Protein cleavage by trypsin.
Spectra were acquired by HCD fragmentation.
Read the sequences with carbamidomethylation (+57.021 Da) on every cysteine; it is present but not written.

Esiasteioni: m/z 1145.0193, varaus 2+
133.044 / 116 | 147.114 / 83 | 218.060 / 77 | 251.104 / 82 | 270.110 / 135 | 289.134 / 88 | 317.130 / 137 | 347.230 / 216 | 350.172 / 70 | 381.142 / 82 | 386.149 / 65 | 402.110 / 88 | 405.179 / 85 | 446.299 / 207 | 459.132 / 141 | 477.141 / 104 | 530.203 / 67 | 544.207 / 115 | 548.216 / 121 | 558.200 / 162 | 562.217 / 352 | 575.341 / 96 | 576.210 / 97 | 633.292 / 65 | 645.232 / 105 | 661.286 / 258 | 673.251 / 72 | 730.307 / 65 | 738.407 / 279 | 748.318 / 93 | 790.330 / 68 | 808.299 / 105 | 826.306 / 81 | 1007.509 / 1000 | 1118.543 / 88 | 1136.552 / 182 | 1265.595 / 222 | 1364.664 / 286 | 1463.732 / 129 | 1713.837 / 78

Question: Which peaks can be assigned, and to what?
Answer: y1 147.114, y3 347.230, y4 446.299, y5 575.341, y6 738.407, y9 1007.509, y10 1136.552, y11 1265.595, y12 1364.664, y13 1463.732, y15 1713.837, b5 477.141, b6 576.210, b8 826.306, y10-H2O 1118.543, b4-H2O 402.110, b5-H2O 459.132, b6-H2O 558.200, b7-H2O 645.232, b8-H2O 808.299, a6 548.216, internal CG 218.060, internal SY 251.104, internal PGD 270.110, internal CGV 317.130, internal VSY 350.172, internal PGDYE 562.217, internal PGDYEV 661.286, Imm-C(cam) 133.044

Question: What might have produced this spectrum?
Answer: DGSCGVSYVVQ[Deamidated]EPGDYEVSIK
Match confidence: 0.99
Could also be: none

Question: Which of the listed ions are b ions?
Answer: b5, b6 and b8.